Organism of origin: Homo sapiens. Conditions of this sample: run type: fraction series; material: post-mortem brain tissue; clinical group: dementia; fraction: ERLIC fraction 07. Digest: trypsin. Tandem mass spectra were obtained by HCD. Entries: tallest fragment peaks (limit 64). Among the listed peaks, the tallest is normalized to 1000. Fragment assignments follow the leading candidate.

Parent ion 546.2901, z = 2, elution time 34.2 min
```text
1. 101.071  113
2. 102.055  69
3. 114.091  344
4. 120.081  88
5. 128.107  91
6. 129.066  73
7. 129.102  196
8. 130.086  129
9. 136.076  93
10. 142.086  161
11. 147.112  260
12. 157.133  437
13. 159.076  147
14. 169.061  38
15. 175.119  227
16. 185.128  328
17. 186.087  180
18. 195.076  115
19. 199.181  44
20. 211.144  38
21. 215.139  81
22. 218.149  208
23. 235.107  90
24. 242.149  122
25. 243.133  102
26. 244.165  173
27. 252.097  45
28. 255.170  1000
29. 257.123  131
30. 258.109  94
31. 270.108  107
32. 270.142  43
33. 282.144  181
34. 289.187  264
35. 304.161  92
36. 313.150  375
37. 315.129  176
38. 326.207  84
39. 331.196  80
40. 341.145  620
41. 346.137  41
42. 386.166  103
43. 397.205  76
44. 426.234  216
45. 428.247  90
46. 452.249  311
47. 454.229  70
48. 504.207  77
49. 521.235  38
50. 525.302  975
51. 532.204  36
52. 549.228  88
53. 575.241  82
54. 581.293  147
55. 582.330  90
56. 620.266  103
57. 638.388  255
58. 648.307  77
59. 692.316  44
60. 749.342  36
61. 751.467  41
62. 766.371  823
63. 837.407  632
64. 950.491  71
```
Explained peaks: 147.112 (y1 +K), 218.149 (y2 +A), 289.187 (y3 +A), 452.249 (y4 +Y), 581.293 (y5 +E), 766.371 (y7 +GQ), 837.407 (y8 +A), 950.491 (y9 +L), 142.086 (b1 +[Acetyl]-V), 255.170 (b2 +L), 326.207 (b3 +A), 129.102 (y1-18), 130.086 (y1-17), 282.144 (y5-18(2+)), 692.316 (y6-17), 749.342 (y7-17), 114.091 (a1), 129.066 (internal AG), 157.133 (internal LA-28), 185.128 (internal LA), 186.087 (internal GQ), 235.107 (internal YA), 242.149 (internal LAG), 257.123 (internal AGQ), 258.109 (internal QE), 315.129 (internal GQE), 386.166 (internal AGQE), 101.071 (imm(Q)), 102.055 (imm(E)), 136.076 (imm(Y))
Top hit: [Acetyl]-VLAGQEYAAK
Est. probability: 0.99
Molecular formula: C49H78N12O16
Precursor mass error: -0.2 ppm
Protein match: Calcium/calmodulin-dependent protein kinase type II subunit alpha (CAMK2A, Q9UQM7)
Taxon: Homo sapiens
Measured neutral mass: 1090.566 Da
Stretches of unproven order: G4-Q5